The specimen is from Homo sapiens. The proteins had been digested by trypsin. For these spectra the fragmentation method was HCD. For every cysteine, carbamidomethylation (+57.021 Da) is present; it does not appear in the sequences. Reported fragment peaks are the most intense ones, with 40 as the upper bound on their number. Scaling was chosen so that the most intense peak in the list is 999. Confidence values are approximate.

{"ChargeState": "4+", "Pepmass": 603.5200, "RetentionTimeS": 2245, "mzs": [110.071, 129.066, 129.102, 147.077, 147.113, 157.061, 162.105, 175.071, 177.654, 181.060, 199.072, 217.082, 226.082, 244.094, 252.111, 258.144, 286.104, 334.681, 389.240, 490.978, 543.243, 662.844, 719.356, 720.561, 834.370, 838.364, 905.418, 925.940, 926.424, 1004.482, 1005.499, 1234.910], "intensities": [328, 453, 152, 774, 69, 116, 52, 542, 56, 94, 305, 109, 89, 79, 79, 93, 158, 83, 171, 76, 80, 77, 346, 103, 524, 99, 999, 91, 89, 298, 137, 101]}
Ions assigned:
147.113  y1 +K
389.240  y3 +LE
719.356  y6 +DSQ
834.370  y7 +D
905.418  y8 +A
1004.482  y9 +V
175.071  b2 +SS
129.102  y1-H2O
258.144  y2-H2O
157.061  b2-H2O
286.104  b3-H2O
147.077  a2
199.072  SE-H2O internal
217.082  SE internal
226.082  NE-H2O internal
244.094  NE internal
252.111  HN internal
110.071  imm(H)
Peptide matches:
1) SSESSPN(deam)HSLHNEVADDSQLEK (0.50)
2) SSESSPNHSLHN(deam)EVADDSQLEK (0.40)
Species: Homo sapiens; Neutral mass: 2410.051 Da